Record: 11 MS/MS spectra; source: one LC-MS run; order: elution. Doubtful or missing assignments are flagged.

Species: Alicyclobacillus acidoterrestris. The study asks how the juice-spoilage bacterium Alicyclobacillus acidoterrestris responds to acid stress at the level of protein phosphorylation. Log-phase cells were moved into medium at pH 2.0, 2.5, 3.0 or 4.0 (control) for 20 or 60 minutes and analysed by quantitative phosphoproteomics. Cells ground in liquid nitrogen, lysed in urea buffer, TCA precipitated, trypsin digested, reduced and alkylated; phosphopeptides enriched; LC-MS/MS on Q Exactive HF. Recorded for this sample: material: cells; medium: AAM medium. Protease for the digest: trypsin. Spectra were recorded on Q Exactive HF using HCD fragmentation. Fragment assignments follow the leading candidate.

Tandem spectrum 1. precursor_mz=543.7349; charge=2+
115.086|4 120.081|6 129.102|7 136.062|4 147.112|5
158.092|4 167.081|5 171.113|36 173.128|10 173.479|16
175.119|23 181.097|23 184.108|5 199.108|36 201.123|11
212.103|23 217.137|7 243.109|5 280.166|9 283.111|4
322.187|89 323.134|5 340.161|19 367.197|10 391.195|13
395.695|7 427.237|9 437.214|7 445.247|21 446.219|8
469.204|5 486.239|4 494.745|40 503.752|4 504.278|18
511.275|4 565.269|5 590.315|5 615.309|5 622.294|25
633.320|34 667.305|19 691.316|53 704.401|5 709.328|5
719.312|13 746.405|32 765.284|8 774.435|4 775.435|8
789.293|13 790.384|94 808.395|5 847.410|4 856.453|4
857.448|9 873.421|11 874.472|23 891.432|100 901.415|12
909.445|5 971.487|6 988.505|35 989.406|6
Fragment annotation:
  175.119 y(1) +R
  322.187 y(2) +F
  437.214 y(3) +D
  565.269 y(4) +Q
  622.294 y(5) +G
  789.293 y(6) +S(ph)
  989.406 y(8) +TV
  199.108 b(2) +PT
  765.284 b(7)
  158.092 y(1)-NH3
  691.316 y(6)-H3PO4
  790.384 y(7)-H3PO4
  395.695 y(7)-H3PO4 2+
  891.432 y(8)-H3PO4
  446.219 y(8)-H3PO4 2+
  181.097 b(2)-H2O
  280.166 b(3)-H2O
  367.197 b(4)-H3PO4
  667.305 b(7)-H3PO4
  171.113 a(2)
  494.745 parent-H3PO4 2+
  173.128 TV-CO internal
  201.123 TV internal
  120.081 immonium F
Hits:
1. PTVS(ph)GQDFR 99%
Intensity explained: 61%; From protein: Riboflavin biosynthesis protein (K1I37_10300, T0BZJ8); Protein positions: 249-257; Protein's organism: Alicyclobacillus acidoterrestris

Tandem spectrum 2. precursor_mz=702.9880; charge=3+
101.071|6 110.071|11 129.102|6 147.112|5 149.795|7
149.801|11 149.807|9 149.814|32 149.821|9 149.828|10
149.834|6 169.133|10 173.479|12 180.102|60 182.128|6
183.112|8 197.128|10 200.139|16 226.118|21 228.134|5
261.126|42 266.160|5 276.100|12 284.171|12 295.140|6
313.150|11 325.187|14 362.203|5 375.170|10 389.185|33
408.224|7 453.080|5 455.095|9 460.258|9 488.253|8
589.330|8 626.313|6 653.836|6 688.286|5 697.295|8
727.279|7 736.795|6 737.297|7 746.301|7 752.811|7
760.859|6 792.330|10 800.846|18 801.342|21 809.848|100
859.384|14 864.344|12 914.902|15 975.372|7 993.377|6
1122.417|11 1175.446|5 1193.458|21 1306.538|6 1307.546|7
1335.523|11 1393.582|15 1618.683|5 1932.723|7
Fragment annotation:
  147.112 y(1) +K
  284.171 y(2) +H
  727.279 y(5) +Y(ph)AE
  864.344 y(6) +H
  993.377 y(7) +E
  1122.417 y(8) +E
  1193.458 y(9) +A
  1306.538 y(10) +L
  1393.582 y(11) +S
  697.295 y(11) 2+
  1618.683 y(13) +PQ
  809.848 y(13) 2+
  859.384 y(14) 2+ +V
  261.126 b(2) +LM(ox)
  389.185 b(3) +Q
  488.253 b(4) +V
  129.102 y(1)-H2O
  266.160 y(2)-H2O
  975.372 y(7)-H2O
  1175.446 y(9)-H2O
  688.286 y(11)-H2O 2+
  752.811 y(12)-NH3 2+
  800.846 y(13)-H2O 2+
  801.342 y(13)-NH3 2+
  914.902 y(15)-NH3 2+
  197.128 b(2)-CH4SO
  325.187 b(3)-CH4SO
  460.258 a(4)
  200.139 QV-CO internal
  226.118 PQ internal
  228.134 QV internal
  276.100 M(ox)Q internal
  295.140 PQS-H2O internal
  313.150 PQS internal
  375.170 M(ox)QV internal
  626.313 PQSLAE internal
  101.071 immonium Q
  110.071 immonium H
  1307.546 y(10) iso1
Hits:
1. LM(ox)QVPQSLAEEHY(ph)AEHK as its M+1 isotope 99%
Intensity explained: 66%; From protein: Nucleoside diphosphate kinase (ndk, A0A9E6ZJF5); Protein positions: 31-47; Protein's organism: Alicyclobacillus acidoterrestris

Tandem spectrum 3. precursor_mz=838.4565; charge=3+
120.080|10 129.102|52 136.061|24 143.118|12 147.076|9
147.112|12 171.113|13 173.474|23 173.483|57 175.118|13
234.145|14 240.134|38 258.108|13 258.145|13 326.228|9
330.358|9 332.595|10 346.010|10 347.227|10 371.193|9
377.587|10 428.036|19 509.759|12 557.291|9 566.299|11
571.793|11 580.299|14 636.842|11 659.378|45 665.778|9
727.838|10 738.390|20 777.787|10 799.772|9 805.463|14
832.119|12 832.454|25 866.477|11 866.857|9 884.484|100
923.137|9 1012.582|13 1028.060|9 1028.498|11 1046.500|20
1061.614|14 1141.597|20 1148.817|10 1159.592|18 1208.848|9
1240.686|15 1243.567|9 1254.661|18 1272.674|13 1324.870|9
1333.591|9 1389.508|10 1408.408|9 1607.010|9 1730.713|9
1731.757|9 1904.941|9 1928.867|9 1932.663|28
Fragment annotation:
  147.112 y(1) +K
  234.145 y(2) +S
  347.227 y(3) +I
  659.378 y(6) +PSQ
  884.484 y(8) +PQ
  1012.582 y(9) +K
  1240.686 y(11) +VE
  258.108 b(2) +EQ
  371.193 b(3) +I
  1046.500 b(9)
  1159.592 b(10) +I
  580.299 b(10) 2+
  1272.674 b(11) +I
  636.842 b(11) 2+
  129.102 y(1)-H2O
  866.477 y(8)-H2O
  738.390 b(7)-H3PO4
  1028.498 b(9)-H2O
  1061.614 b(10)-H3PO4
  1141.597 b(10)-H2O
  571.793 b(10)-NH3 2+
  1254.661 b(11)-H2O
  805.463 parent-H3PO4 3+
  832.119 parent-H2O 3+
  832.454 parent-NH3 3+
  240.134 EK-H2O internal
  258.145 EK internal
Hits:
1. EQIAGRT(ph)PLIIVEKPQPSQISK as its M+1 isotope 99%
Intensity explained: 55%; From protein: PilZ domain-containing protein (K1I37_18785, T0D9K6); Protein positions: 50-71; Protein's organism: Alicyclobacillus acidoterrestris

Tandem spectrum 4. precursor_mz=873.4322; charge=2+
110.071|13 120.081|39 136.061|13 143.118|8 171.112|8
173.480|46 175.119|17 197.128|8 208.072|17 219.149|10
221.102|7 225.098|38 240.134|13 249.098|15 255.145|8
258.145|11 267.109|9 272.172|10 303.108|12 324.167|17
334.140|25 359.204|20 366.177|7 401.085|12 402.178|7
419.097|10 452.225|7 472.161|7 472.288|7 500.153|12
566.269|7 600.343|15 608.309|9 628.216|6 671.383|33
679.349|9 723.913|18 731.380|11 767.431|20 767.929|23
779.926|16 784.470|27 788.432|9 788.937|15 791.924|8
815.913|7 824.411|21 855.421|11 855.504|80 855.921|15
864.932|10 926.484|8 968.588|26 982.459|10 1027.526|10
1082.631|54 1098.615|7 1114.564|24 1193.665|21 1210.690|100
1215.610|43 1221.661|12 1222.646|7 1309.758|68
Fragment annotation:
  175.119 y(1) +R
  272.172 y(2) +P
  359.204 y(3) +S
  472.288 y(4) +I
  600.343 y(5) +Q
  671.383 y(6) +A
  784.470 y(7) +I
  855.504 y(8) +A
  968.588 y(9) +I
  1082.631 y(10) +N
  1210.690 y(11) +Q
  1309.758 y(12) +V
  723.913 y(13) 2+ +H
  255.145 y(2)-NH3
  1193.665 y(11)-NH3
  110.071 immonium H
Hits:
1. MS(ph)HVQNIAIAQISPR as its M+1 isotope 99%
Intensity explained: 43%; From protein: Acyltransferase (K1I37_16140, T0BNK9); Protein positions: 1-15; Protein's organism: Alicyclobacillus acidoterrestris

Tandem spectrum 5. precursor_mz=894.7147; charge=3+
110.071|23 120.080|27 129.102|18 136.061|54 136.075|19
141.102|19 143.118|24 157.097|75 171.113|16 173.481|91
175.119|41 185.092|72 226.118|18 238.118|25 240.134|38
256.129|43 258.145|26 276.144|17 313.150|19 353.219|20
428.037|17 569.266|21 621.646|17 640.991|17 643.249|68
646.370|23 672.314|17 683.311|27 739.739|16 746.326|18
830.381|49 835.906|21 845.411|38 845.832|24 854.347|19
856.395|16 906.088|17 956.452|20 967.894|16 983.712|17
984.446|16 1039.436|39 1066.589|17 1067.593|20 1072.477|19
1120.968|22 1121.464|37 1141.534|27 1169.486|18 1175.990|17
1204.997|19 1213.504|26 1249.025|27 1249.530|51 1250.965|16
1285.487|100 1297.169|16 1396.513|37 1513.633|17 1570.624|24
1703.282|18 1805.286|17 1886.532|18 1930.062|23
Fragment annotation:
  175.119 y(1) +R
  569.266 y(5)
  683.311 y(6) +N
  830.381 y(7) +F
  1285.487 y(10) +PY(ph)D
  643.249 y(10) 2+
  1570.624 y(13) +GVE
  854.347 y(14) 2+ +H
  1039.436 y(17) 2+ +LQE
  1120.968 y(18) 2+ +Y
  1213.504 y(20) 2+ +GQ
  1249.025 y(21) 2+ +A
  185.092 b(2) +SP
  256.129 b(3) +A
  313.150 b(4) +G
  845.411 b(8)
  1396.513 y(11)-H2O
  845.832 y(14)-NH3 2+
  1175.990 y(19)-H2O 2+
  1204.997 y(20)-NH3 2+
  238.118 b(3)-H2O
  956.452 b(9)-H2O
  157.097 a(2)
  226.118 PAG internal
  110.071 immonium H
  120.080 immonium F
  136.075 immonium Y
  1121.464 y(18) 2+ iso1
  1249.530 y(21) 2+ iso1
Hits:
1. SPAGQYLQEHGVEPY(ph)DFNSYGSR as its M+1 isotope 99%
Intensity explained: 57%; From protein: Aconitate hydratase (acnA, T0CW23); Protein positions: 698-720; Protein's organism: Alicyclobacillus acidoterrestris

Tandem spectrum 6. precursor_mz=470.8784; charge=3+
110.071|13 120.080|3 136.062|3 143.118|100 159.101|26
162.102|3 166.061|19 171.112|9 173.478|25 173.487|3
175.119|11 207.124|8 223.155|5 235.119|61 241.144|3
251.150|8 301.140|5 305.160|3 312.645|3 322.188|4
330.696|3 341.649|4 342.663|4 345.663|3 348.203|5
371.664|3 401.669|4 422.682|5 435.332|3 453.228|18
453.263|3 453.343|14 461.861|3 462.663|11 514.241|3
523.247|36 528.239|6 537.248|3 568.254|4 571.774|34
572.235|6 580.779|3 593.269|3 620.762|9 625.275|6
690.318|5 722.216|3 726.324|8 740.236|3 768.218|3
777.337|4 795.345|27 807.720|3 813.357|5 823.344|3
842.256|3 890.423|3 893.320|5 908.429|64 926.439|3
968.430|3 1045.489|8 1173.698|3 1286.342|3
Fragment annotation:
  175.119 y(1) +R
  322.188 y(2) +F
  453.228 y(3) +M
  568.254 y(4) +D
  625.275 y(5) +G
  726.324 y(6) +T
  893.320 y(7) +S(ph)
  572.235 y(9) 2+ +HI
  620.762 y(10) 2+ +P
  171.112 b(2) +GI
  305.160 y(2)-NH3
  795.345 y(7)-H3PO4
  908.429 y(8)-H3PO4
  1045.489 y(9)-H3PO4
  523.247 y(9)-H3PO4 2+
  571.774 y(10)-H3PO4 2+
  143.118 a(2)
  207.124 PH-CO internal
  223.155 HI-CO internal
  235.119 PH internal
  251.150 HI internal
  348.203 IPH internal
  110.071 immonium H
  120.080 immonium F
Hits:
1. GIPHIS(ph)TGDMFR 95%
Intensity explained: 68%; From protein: Adenylate kinase (adk, T0D2X0); Protein positions: 25-36; Protein's organism: Alicyclobacillus acidoterrestris

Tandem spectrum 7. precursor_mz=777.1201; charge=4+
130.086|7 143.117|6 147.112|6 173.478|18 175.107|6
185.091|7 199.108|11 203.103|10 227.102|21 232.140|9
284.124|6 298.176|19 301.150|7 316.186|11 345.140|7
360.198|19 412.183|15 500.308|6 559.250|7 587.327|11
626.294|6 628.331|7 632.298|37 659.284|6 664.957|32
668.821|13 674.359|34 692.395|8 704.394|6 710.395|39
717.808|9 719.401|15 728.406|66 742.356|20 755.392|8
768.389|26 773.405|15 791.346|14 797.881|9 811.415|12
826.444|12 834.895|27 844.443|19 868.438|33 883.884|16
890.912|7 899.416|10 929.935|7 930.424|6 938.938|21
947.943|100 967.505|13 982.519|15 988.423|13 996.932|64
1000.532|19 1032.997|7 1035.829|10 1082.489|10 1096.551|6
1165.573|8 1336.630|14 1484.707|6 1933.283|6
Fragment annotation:
  232.140 y(2) +GR
  360.198 y(4) +GA
  587.327 y(6) +NI
  674.359 y(7) +S
  811.415 y(8) +H
  868.438 y(9) +G
  967.505 y(10) +V
  1096.551 y(11) +E
  717.808 y(14) 2+ +GNS(ph)
  791.346 y(15) 2+ +F
  883.884 y(17) 2+ +GQ
  996.932 y(19) 2+ +PE
  664.957 y(19) 3+
  203.103 b(2) +TT
  316.186 b(3) +L
  500.308 b(5) +LA
  773.405 b(8) +SGE
  844.443 b(9) +A
  1000.532 b(11) +VG
  1165.573 y(12)-H3PO4
  1336.630 y(14)-H3PO4
  668.821 y(14)-H3PO4 2+
  742.356 y(15)-H3PO4 2+
  834.895 y(17)-H3PO4 2+
  899.416 y(18)-H3PO4 2+
  947.943 y(19)-H3PO4 2+
  988.423 y(19)-NH3 2+
  1032.997 y(21)-H3PO4 2+
  185.091 b(2)-H2O
  298.176 b(3)-H2O
  755.392 b(8)-H2O
  982.519 b(11)-H2O
  175.107 a(2)
  1035.829 parent 3+
  199.108 PE-CO internal
  227.102 PE internal
  284.124 PEG internal
  345.140 ASGE internal
  412.183 PEGQ internal
  559.250 PEGQF internal
Hits:
1. TTLLASGEAVGLPEGQFGNS(ph)EVGHSNIGAGR 99%
Intensity explained: 67%; From protein: 2,3-bisphosphoglycerate-independent phosphoglycerate mutase (gpmI, T0D0V9); Protein positions: 55-85; Protein's organism: Alicyclobacillus acidoterrestris

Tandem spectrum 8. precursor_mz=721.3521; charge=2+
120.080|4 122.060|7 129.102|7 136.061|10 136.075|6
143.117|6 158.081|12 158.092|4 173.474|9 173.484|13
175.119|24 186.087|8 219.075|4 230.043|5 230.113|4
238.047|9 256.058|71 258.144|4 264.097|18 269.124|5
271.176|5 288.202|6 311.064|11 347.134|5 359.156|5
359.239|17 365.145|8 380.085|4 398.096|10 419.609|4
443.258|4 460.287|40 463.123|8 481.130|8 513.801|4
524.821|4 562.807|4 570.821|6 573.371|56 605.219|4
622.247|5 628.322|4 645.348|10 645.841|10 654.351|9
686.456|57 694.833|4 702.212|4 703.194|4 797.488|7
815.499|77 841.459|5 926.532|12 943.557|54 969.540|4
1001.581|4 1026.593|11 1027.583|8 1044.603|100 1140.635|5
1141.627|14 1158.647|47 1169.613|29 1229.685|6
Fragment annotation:
  175.119 y(1) +R
  288.202 y(2) +L
  359.239 y(3) +A
  460.287 y(4) +T
  573.371 y(5) +L
  686.456 y(6) +L
  815.499 y(7) +E
  943.557 y(8) +Q
  158.092 y(1)-NH3
  271.176 y(2)-NH3
  443.258 y(4)-NH3
  797.488 y(7)-H2O
  926.532 y(8)-NH3
  1026.593 y(9)-H3PO4
  513.801 y(9)-H3PO4 2+
  1140.635 y(10)-H3PO4
  570.821 y(10)-H3PO4 2+
  186.087 AN internal
Hits:
1. MANT(ph)QELLTALR as its M+1 isotope 99%
Intensity explained: 43%; From protein: Nitroreductase family protein (K1I37_12845, T0C9E0); Protein positions: 1-12; Protein's organism: Alicyclobacillus acidoterrestris

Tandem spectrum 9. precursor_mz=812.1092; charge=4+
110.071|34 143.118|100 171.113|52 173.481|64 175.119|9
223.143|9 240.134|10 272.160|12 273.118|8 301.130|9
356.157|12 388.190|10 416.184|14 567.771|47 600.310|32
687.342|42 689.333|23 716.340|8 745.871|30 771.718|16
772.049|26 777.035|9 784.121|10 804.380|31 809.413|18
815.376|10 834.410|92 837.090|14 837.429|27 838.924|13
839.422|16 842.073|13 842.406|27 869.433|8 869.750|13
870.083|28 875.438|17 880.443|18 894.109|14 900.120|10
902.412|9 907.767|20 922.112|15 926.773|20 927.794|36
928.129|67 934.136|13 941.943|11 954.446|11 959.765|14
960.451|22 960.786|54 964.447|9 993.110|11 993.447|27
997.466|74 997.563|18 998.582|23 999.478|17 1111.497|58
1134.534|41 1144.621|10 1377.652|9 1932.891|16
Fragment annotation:
  175.119 y(1) +R
  600.310 y(5)
  687.342 y(6) +S
  834.410 y(7) +F
  997.466 y(8) +Y
  1134.534 y(9) +H
  567.771 y(9) 2+
  1377.652 y(12) +GSV
  689.333 y(12) 2+
  745.871 y(13) 2+ +L
  838.924 y(15) 2+ +SV
  171.113 b(2) +AV
  272.160 b(3) +T
  880.443 y(16)-H3PO4 2+
  143.118 a(2)
  273.118 TGN internal
  301.130 HY internal
  110.071 immonium H
  839.422 y(15) 2+ iso1
Hits:
1. AVTGNT(ph)IT(ph)DRQAT(ph)SVLGSVHYFSPEQAR 60%
2. AVTGNT(ph)IT(ph)DRQATS(ph)VLGSVHYFSPEQAR 10%
3. AVT(ph)GNT(ph)ITDRQAT(ph)SVLGSVHYFSPEQAR 5%
The fragments leave the site open.

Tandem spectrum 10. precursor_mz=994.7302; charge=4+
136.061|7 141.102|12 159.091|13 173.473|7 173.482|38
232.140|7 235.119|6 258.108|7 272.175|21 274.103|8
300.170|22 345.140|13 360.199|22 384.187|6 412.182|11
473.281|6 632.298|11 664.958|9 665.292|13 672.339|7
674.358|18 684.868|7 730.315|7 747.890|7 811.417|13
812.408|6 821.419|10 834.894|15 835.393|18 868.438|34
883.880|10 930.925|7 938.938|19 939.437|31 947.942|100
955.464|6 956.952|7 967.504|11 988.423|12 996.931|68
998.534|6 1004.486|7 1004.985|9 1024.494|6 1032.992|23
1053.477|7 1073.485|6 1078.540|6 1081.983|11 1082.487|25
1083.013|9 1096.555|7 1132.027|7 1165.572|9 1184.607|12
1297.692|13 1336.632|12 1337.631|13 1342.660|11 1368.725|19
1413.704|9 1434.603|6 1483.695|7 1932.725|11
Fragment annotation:
  232.140 y(2) +GR
  360.199 y(4) +GA
  473.281 y(5) +I
  674.358 y(7) +SN
  811.417 y(8) +H
  868.438 y(9) +G
  967.504 y(10) +V
  1096.555 y(11) +E
  1434.603 y(14) +GNS(ph)
  883.880 y(17) 2+ +GQF
  996.931 y(19) 2+ +PE
  664.958 y(19) 3+
  1053.477 y(20) 2+ +L
  1081.983 y(21) 2+ +G
  300.170 b(2) +LW
  1184.607 b(10)
  1297.692 b(11) +L
  1368.725 b(12) +A
  684.868 b(12) 2+
  821.419 b(15) 2+ +SGE
  1078.540 y(11)-H2O
  1165.572 y(12)-H3PO4
  1336.632 y(14)-H3PO4
  1483.695 y(15)-H3PO4
  834.894 y(17)-H3PO4 2+
  947.942 y(19)-H3PO4 2+
  988.423 y(19)-NH3 2+
  1004.486 y(20)-H3PO4 2+
  1032.992 y(21)-H3PO4 2+
  747.890 b(14)-H2O 2+
  812.408 b(15)-H2O 2+
  272.175 a(2)
  235.119 PH internal
  258.108 GEA internal
  274.103 SGE internal
  345.140 ASGE internal
  412.182 PEGQ internal
  159.091 immonium W
  665.292 y(19) 3+ iso1
  835.393 y(17)-H3PO4 2+ iso1
  1004.985 y(20)-H3PO4 2+ iso1
  1082.487 y(21) 2+ iso1
  1337.631 y(14)-H3PO4 iso1
Hits:
1. LWATYPHTTLLASGEAVGLPEGQFGNS(ph)EVGHSNIGAGR as its M+2 isotope 99%
Intensity explained: 75%; From protein: 2,3-bisphosphoglycerate-independent phosphoglycerate mutase (gpmI, T0D0V9); Protein positions: 48-85; Protein's organism: Alicyclobacillus acidoterrestris

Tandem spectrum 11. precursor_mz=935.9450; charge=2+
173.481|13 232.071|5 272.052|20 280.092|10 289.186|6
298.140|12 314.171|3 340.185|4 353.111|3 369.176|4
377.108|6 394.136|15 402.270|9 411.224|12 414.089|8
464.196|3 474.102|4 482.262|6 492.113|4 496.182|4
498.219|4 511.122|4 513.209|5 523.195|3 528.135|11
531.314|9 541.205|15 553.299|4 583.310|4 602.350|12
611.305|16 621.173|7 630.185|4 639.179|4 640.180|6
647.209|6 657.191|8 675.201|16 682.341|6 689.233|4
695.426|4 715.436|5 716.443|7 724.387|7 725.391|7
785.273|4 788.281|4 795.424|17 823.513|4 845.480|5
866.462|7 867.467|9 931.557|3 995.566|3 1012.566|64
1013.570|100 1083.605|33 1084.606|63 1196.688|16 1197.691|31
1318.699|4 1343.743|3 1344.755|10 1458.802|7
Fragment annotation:
  289.186 y(3) +AAK
  402.270 y(4) +L
  531.314 y(5) +E
  602.350 y(6) +A
  715.436 y(7) +I
  1012.566 y(10) +PAE
  1083.605 y(11) +A
  1196.688 y(12) +L
  298.140 PAE internal
  314.171 AEI internal
  369.176 APAE internal
  411.224 PAEI internal
  482.262 PAEIA internal
  611.305 PAEIAE internal
  716.443 y(7) iso1
  1013.570 y(10) iso1
  1084.606 y(11) iso1
  1197.691 y(12) iso1
Hits:
1. MS(ph)NNFLAPAEIAELAAK as its M+1 isotope 80%
2. MS(ph)NN(deam)FLAPAEIAELAAK 10%
3. MS(ph)N(deam)NFLAPAEIAELAAK 5%
A deamidated peptide is hard to tell from a heavier isotope of the unmodified one.
From protein: Formate/nitrite transporter family protein (K1I37_06410, T0BQB9); Protein positions: 1-17; Protein's organism: Alicyclobacillus acidoterrestris